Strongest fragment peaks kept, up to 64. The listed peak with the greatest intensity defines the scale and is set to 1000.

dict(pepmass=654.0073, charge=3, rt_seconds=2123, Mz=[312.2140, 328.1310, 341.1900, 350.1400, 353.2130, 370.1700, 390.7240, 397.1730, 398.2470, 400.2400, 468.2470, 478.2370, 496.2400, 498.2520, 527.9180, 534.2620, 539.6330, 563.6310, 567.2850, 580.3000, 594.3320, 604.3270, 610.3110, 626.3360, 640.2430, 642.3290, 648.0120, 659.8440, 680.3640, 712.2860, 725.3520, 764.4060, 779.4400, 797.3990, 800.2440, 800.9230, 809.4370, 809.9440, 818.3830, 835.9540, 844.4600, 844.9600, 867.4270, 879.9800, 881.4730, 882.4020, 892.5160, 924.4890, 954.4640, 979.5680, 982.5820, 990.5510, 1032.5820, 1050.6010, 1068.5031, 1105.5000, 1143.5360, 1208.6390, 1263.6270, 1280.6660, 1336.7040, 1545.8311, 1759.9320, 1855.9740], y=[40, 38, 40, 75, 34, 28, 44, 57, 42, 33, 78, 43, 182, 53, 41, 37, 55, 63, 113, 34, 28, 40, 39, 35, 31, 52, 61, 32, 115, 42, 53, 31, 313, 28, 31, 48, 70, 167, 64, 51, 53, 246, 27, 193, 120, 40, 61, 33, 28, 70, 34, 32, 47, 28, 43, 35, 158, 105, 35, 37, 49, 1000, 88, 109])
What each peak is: y5 (567.2850) | y6 (680.3640) | y7 (779.4400) | y8 (892.5160) | y10++ (604.3270) | y13 (1545.8311) | y15++ (844.4600) | y16++ (879.9800) | b10 (1068.5031) | b12 (1280.6660) | y4-H2O (478.2370) | y11-NH3++ (659.8440) | y13-H2O++ (764.4060) | y15-NH3++ (835.9540) | b12-NH3 (1263.6270) | precursor-H2O+++ (648.0120) | internal-PLQE (468.2470)
Putative peptide: NSAAAPLQEWLVIAPDHK
Posterior probability: 0.90
Measured neutral mass: 1959.000 Da
Termini: one end was not made by the enzyme
Order not fixed by the main ion series: N1-S2, P6-Q8, E9-W10, A14-K18

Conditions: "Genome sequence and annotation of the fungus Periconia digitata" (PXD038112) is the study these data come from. organism=Periconia digitata. Conditions of this sample: strain: Y3 (CNCM I-4278); material: mycelium. Protease: trypsin. Recorded on timsTOF Pro.